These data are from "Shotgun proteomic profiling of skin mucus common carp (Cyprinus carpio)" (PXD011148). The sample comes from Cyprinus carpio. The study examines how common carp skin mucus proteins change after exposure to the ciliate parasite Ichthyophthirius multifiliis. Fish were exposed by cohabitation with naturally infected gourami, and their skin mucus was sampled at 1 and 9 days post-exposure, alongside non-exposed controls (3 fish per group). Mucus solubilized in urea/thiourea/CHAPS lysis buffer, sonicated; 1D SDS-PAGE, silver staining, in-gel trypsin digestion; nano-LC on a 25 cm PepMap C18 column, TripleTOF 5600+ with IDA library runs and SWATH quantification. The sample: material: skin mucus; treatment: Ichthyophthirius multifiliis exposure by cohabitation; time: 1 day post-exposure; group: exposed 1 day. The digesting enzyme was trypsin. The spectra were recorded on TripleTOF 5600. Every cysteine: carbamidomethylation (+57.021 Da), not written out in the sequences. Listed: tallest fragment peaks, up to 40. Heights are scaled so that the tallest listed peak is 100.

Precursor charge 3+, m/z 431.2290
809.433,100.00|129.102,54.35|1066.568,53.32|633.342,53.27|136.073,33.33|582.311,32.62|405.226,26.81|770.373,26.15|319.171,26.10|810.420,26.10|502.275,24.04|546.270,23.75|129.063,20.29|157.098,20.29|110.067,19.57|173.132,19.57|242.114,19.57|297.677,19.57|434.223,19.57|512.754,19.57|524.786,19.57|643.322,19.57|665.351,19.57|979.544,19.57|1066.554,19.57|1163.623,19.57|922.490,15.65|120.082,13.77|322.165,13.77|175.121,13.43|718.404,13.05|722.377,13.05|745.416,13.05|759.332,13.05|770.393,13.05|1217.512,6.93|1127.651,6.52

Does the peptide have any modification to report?
No modifications to list.

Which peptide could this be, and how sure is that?
- AGPSGISGAFKGSR (secure)

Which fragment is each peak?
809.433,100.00 y8|129.102,54.35 n/a|1066.568,53.32 y11|633.342,53.27 n/a|136.073,33.33 n/a|582.311,32.62 y12(2+)|405.226,26.81 y8(2+)|770.373,26.15 n/a|319.171,26.10 y3|810.420,26.10 n/a|502.275,24.04 n/a|546.270,23.75 n/a|129.063,20.29 n/a|157.098,20.29 n/a|110.067,19.57 n/a|173.132,19.57 n/a|242.114,19.57 internal GPS|297.677,19.57 y5(2+)|434.223,19.57 n/a|512.754,19.57 n/a|524.786,19.57 y11-H2O(2+)|643.322,19.57 n/a|665.351,19.57 n/a|979.544,19.57 y10|1066.554,19.57 n/a|1163.623,19.57 y12|922.490,15.65 n/a|120.082,13.77 imm(F)|322.165,13.77 n/a|175.121,13.43 y1|718.404,13.05 n/a|722.377,13.05 n/a|745.416,13.05 n/a|759.332,13.05 n/a|770.393,13.05 n/a|1217.512,6.93 n/a|1127.651,6.52 n/a

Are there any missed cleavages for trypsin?
Yes: after K11 (1 in all).

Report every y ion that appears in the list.
y1, y3, y5, y8, y10, y11 and y12.

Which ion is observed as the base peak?
The signal at m/z 809.433 is annotated y8: the last 8 residues (SGAFKGSR), charge 1+.